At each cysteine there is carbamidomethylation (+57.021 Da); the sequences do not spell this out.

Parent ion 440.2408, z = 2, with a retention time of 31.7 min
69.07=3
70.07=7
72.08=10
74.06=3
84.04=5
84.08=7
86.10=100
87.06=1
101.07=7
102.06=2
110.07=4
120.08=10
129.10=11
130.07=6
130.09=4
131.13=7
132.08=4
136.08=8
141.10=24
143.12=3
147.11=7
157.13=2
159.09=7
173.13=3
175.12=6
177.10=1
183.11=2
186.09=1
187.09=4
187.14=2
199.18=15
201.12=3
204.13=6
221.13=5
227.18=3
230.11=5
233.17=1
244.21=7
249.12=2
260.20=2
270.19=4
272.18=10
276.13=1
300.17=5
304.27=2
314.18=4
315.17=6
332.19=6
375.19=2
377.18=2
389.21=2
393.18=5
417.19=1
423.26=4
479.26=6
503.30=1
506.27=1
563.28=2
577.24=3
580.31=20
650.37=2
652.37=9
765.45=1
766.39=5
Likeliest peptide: IWTFQGK
P(correct): 0.99
Next best: none
Modified residues: none; Formula: C43H62N10O10; Calculated mass: 878.4650 Da; Precursor error: +2.3 ppm; Intensity explained: 59%; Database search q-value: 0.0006; Residues whose order the peaks leave open: none
Interpreted peaks:
74.06 → Imm-T
84.04 → Imm-Q-NH3
84.08 → Imm-K-NH3
86.10 → Imm-L/I
101.07 → Imm-Q
120.08 → Imm-F
129.10 → y(1)-H2O
130.09 → y(1)-NH3
147.11 → y(1)
159.09 → Imm-W
186.09 → internal QG
204.13 → y(2)
221.13 → internal TF-CO
249.12 → internal TF
272.18 → a(2)
276.13 → internal FQ
300.17 → b(2)
314.18 → y(3)-H2O
315.17 → y(3)-NH3
332.19 → y(3)
375.19 → y(6)-NH3 2+
377.18 → internal TFQ
479.26 → y(4)
563.28 → y(5)-NH3
580.31 → y(5)
766.39 → y(6)

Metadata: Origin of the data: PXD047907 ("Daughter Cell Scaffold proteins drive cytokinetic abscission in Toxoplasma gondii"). The origin of the sample is Toxoplasma gondii GT1. Tachyzoite lysates immunoprecipitated with anti-HA (Protein A beads); inputs urea/trypsin digested, IPs digested with iST kit (Trypsin/LysC); nanoLC C18 90 min gradient on Q Exactive HF, DDA top20 HCD. Recorded for this sample: material: tachyzoites. Proteolysis was carried out with trypsin.